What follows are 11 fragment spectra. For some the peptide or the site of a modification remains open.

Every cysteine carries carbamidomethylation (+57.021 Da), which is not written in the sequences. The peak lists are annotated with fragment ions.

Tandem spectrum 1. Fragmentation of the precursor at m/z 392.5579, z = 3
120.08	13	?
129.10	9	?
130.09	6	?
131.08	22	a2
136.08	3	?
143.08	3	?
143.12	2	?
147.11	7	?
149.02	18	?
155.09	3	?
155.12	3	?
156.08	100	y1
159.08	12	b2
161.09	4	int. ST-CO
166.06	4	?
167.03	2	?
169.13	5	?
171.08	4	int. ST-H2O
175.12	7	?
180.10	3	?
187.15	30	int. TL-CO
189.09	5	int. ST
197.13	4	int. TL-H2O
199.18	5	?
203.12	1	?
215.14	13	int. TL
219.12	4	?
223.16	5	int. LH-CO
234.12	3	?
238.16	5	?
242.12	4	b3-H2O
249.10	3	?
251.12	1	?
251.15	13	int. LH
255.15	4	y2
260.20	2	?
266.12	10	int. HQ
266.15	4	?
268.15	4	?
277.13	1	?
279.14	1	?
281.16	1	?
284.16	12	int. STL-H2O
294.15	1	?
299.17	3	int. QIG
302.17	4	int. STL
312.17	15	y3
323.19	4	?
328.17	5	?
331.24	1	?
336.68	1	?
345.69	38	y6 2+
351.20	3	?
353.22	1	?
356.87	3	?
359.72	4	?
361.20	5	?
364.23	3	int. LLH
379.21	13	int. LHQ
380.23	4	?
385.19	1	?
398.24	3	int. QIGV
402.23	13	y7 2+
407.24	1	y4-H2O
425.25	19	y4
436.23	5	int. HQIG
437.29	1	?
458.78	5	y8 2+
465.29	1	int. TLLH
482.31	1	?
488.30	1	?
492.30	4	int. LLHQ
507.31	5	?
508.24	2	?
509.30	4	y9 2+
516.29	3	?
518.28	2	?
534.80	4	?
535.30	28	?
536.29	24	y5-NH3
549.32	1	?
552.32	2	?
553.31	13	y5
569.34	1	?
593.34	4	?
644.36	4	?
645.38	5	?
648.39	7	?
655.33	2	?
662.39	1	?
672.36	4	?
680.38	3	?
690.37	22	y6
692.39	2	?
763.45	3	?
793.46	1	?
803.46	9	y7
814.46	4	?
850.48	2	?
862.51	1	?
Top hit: ASTLLHQIGVH
Probability: 99%
Not ruled out: none found
Molecular formula: C52H86N16O15 | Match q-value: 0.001

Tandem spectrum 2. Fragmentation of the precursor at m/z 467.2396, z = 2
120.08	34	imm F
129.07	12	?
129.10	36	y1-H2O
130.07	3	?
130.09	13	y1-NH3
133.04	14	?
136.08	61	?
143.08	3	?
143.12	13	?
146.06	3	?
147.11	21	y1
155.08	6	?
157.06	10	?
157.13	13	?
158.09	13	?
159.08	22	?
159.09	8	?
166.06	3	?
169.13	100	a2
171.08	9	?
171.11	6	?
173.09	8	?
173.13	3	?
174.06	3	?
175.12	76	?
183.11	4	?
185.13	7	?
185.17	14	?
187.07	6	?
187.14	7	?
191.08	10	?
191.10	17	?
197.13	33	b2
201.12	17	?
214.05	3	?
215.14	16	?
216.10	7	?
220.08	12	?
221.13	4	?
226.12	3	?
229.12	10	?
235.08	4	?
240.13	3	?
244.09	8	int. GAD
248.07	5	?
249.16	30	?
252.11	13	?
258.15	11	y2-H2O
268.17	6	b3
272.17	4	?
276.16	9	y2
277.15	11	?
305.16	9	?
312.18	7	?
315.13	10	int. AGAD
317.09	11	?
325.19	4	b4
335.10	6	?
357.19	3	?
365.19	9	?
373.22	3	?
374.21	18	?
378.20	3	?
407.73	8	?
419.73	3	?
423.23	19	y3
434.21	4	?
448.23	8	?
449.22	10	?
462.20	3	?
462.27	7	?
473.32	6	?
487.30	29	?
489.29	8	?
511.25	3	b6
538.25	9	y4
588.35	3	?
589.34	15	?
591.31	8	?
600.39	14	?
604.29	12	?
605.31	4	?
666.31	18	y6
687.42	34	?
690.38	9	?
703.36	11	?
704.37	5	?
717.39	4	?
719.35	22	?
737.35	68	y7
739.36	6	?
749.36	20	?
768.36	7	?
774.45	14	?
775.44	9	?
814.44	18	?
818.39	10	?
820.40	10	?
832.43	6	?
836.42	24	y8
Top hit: PVAGADFEK
Probability: 99%
Not ruled out: none found
Molecular formula: C42H64N10O14 | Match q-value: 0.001

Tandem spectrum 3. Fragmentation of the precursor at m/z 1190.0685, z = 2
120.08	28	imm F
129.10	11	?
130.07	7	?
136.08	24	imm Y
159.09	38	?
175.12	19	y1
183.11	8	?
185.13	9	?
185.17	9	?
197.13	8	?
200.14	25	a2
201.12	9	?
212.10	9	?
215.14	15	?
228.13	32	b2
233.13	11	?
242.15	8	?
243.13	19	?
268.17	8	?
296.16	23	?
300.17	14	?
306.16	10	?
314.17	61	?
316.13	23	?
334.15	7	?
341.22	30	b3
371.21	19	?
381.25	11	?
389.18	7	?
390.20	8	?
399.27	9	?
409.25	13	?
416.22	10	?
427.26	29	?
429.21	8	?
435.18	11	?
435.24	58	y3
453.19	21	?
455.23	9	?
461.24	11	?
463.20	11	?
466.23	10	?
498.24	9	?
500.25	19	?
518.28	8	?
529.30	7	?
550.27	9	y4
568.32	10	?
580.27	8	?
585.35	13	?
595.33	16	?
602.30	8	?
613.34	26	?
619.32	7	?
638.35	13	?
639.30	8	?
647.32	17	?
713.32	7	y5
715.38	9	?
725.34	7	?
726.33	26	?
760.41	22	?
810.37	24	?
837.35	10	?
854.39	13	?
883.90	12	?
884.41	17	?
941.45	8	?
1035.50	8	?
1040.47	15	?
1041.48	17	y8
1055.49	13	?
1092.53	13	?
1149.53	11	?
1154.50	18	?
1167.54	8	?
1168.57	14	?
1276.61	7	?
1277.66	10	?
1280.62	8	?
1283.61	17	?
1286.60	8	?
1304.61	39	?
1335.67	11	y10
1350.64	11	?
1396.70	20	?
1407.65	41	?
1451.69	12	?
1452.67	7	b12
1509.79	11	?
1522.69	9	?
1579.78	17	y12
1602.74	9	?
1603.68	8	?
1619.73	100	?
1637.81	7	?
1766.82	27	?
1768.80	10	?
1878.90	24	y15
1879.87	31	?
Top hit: NLLCPSS(fo)PFFFNTLYDPYR
Probability: 50%
Not ruled out: NLLCPS(fo)SPFFFNTLYDPYR, probability 40%
Localization is not certain.

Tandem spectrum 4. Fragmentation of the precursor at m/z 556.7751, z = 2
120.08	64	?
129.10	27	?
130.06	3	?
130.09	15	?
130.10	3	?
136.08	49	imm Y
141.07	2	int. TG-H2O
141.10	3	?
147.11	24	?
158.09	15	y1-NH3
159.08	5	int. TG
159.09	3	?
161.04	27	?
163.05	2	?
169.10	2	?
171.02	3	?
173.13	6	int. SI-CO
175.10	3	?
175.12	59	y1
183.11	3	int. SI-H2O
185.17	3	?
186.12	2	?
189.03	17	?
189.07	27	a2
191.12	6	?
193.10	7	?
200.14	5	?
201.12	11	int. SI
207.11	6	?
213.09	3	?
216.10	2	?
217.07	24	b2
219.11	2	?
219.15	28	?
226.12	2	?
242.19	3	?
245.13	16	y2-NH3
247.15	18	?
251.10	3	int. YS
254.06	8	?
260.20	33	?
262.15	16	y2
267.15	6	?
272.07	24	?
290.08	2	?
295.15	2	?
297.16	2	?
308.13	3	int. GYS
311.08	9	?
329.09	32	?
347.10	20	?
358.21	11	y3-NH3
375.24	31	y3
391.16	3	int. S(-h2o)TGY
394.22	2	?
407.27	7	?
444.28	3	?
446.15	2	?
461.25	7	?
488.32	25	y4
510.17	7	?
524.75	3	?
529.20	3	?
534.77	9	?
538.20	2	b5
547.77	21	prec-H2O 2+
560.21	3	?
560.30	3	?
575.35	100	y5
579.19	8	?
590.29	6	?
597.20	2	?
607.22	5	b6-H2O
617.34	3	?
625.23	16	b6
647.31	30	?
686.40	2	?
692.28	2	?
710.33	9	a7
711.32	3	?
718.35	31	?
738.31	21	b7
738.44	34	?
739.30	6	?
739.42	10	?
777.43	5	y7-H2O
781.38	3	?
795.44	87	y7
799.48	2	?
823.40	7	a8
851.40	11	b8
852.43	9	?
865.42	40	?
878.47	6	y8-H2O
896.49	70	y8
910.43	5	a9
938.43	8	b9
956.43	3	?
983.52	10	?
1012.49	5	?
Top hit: M(ox)S(-h2o)TGYSILSR
Probability: 90%
Not ruled out: none found
Molecular formula: C47H77N13O16S | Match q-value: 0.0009

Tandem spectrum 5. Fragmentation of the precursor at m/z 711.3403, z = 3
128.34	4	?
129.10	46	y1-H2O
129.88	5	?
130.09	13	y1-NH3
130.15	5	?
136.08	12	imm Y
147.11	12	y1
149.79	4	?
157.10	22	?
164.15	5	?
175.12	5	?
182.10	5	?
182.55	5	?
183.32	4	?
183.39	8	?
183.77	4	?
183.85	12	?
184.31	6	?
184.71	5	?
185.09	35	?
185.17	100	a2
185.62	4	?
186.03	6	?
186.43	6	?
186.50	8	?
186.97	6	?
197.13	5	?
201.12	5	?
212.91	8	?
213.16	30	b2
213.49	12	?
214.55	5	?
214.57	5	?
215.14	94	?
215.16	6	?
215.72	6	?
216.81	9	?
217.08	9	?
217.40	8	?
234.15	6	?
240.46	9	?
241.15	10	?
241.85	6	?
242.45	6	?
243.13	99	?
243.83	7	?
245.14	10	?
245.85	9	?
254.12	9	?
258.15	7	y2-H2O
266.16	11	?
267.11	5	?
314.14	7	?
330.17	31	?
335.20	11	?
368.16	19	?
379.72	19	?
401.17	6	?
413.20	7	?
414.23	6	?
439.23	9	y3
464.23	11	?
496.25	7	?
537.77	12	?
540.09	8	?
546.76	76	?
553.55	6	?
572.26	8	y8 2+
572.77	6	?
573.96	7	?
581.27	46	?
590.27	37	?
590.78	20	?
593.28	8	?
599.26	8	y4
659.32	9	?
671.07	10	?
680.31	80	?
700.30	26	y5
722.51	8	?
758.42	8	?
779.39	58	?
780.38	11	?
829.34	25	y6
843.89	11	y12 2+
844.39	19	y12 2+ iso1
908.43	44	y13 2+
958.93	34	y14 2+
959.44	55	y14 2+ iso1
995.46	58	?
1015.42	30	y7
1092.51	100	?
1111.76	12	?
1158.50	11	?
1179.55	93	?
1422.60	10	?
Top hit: LVTEHKYDKWETCYEK via the M+3 peak
Probability: 90%
Not ruled out: none found
Molecular formula: C96H141N23O30S

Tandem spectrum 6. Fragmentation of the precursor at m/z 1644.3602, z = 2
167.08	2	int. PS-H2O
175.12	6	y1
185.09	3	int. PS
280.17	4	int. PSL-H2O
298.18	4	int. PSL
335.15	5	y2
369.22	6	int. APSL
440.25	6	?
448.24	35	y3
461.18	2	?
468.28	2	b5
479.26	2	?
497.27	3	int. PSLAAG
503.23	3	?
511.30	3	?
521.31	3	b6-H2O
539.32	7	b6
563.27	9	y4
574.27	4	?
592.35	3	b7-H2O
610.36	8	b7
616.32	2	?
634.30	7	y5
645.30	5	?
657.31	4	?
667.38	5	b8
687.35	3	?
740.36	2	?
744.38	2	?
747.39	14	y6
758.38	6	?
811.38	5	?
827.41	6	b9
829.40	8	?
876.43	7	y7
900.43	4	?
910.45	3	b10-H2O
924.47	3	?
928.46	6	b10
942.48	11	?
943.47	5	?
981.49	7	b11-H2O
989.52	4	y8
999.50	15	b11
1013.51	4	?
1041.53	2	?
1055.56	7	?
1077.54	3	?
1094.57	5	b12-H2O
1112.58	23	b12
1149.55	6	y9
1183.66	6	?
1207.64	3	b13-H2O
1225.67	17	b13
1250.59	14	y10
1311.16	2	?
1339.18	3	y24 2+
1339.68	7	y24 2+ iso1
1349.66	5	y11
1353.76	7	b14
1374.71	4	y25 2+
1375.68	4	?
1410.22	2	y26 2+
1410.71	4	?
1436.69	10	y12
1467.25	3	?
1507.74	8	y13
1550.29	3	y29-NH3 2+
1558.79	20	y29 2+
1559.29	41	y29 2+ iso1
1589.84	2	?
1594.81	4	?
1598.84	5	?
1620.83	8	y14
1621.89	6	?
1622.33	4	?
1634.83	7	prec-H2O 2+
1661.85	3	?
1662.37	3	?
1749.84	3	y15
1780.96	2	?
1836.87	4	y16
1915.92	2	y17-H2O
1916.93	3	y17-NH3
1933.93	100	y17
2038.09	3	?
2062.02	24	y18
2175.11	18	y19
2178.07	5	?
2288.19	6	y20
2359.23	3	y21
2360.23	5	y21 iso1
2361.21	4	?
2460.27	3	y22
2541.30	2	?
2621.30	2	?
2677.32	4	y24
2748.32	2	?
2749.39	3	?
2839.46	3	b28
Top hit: VAPSLAAGCTAILKPSELASVTCLELADICR via the M+1 peak
Probability: 99%
Not ruled out: none found
Molecular formula: C140H240N38O46S3 | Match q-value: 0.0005

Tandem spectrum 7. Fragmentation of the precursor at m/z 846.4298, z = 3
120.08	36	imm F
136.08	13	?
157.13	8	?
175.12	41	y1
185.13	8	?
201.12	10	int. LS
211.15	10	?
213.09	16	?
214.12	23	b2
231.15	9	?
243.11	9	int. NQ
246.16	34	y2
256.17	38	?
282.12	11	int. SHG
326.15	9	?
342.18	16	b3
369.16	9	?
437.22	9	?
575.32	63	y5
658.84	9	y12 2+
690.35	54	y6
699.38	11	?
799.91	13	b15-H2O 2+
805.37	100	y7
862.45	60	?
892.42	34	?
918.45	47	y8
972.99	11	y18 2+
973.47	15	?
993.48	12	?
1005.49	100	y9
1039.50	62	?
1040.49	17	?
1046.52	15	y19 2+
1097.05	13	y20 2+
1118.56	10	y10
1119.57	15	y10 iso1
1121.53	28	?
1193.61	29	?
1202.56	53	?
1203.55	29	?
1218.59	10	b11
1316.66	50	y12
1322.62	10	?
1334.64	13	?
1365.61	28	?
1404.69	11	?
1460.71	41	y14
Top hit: VNQTFFLSHGSPTLSIDDSLEAR via the M+3 peak
Probability: 99%
Not ruled out: none found
Molecular formula: C111H172N30O38

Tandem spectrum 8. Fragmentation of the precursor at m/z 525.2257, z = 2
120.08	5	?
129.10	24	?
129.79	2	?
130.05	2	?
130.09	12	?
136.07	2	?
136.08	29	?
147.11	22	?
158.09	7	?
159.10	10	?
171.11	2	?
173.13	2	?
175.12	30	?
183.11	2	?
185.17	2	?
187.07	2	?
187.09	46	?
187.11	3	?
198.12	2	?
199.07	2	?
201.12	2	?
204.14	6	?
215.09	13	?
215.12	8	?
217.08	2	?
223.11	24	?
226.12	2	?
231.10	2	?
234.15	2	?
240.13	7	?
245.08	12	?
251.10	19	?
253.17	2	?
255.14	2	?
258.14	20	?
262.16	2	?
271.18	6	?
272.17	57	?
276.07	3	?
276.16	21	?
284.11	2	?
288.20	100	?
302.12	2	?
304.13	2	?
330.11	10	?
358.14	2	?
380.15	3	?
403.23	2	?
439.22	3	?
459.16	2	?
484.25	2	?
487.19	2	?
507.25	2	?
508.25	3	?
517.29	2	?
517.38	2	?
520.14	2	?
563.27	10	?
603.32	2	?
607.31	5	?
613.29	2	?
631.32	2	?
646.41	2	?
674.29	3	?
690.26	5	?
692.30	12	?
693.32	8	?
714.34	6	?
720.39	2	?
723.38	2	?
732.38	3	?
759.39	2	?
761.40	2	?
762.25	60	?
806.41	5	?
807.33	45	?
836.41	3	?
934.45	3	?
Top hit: no reliable match

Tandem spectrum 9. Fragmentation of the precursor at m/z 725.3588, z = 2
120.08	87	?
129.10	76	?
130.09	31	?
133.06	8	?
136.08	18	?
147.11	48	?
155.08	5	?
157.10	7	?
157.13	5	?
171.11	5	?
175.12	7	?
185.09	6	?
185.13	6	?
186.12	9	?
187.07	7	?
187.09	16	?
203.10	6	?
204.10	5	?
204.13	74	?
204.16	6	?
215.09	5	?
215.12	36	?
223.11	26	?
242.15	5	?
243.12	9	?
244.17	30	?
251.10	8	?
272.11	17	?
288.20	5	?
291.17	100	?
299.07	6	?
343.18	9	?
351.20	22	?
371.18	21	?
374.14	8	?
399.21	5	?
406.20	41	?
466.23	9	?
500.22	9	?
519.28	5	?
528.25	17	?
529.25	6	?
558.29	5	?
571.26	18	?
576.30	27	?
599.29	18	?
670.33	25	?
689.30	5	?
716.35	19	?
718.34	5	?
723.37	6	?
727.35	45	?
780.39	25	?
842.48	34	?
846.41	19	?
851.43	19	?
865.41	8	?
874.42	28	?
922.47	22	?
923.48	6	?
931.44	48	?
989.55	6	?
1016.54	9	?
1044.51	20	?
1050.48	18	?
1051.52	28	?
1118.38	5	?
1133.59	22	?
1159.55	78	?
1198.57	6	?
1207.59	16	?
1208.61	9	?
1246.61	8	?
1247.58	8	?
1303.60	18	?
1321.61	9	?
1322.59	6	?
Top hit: no peptide assigned

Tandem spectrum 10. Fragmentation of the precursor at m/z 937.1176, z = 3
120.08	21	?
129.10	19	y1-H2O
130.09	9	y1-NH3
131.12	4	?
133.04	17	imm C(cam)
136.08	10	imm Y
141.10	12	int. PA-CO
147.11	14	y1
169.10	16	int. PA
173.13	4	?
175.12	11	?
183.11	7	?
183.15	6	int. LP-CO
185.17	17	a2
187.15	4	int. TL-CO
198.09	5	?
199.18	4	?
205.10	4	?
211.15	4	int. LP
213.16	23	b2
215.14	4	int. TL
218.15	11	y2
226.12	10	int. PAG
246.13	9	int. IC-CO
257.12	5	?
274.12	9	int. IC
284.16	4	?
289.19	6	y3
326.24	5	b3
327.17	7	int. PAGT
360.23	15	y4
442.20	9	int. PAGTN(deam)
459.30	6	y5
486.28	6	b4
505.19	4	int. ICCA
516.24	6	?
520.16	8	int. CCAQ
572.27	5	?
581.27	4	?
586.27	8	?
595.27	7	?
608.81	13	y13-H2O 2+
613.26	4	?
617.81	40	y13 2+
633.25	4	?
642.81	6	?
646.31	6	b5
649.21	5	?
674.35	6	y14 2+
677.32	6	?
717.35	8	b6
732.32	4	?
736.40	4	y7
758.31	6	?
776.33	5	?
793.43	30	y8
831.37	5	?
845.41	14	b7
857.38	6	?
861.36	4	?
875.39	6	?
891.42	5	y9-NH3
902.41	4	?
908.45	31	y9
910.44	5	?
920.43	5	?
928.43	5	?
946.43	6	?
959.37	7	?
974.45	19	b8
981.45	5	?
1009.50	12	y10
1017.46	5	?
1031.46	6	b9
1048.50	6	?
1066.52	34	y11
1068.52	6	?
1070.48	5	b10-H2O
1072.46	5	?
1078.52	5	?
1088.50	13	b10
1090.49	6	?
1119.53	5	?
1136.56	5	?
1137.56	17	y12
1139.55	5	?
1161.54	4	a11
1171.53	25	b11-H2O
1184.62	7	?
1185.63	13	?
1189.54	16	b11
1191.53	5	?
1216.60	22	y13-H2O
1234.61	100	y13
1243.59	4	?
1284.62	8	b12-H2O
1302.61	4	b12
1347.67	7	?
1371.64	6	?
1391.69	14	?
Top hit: LVICCAQEGGTLCLPAGTN(deam)GNYVAAAK
Probability: 99%
Not ruled out: none found
Molecular formula: C118H193N33O40S3 | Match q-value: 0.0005

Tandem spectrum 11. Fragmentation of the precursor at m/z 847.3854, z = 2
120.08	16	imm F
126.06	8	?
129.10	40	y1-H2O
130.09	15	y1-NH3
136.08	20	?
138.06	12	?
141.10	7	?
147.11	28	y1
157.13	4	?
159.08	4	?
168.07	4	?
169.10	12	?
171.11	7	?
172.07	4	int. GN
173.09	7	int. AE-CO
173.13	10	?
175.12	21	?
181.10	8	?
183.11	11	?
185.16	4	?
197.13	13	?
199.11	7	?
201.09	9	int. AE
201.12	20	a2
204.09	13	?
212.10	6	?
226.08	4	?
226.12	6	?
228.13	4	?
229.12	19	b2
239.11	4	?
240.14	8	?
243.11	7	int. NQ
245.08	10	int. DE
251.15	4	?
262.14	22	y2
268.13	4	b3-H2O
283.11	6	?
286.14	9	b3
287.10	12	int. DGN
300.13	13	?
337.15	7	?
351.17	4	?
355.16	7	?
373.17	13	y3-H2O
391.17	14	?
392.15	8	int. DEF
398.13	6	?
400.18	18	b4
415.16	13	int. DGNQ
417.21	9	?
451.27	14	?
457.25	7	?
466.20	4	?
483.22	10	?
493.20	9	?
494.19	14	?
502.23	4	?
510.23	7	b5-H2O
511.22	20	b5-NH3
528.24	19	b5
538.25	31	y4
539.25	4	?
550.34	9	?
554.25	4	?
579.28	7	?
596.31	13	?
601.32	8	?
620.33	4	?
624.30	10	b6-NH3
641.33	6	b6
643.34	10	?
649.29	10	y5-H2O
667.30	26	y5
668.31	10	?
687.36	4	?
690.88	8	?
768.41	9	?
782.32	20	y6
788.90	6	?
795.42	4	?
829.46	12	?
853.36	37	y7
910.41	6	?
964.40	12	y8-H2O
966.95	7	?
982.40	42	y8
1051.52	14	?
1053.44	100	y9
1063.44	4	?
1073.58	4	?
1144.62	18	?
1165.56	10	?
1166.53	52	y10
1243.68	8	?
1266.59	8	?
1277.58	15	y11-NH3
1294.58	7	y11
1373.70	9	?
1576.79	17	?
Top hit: LDGNQLAEADEFEDK
Probability: 99%
Not ruled out: none found
Molecular formula: C71H108N18O30 | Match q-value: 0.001

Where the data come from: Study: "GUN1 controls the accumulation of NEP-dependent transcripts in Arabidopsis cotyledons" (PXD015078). Source species: Arabidopsis thaliana. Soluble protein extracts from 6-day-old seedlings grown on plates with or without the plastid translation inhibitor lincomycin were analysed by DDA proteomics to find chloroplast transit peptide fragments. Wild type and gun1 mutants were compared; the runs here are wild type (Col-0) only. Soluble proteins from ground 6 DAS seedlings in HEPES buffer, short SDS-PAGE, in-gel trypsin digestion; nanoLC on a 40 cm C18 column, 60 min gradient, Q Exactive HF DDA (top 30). Proteins were digested with trypsin.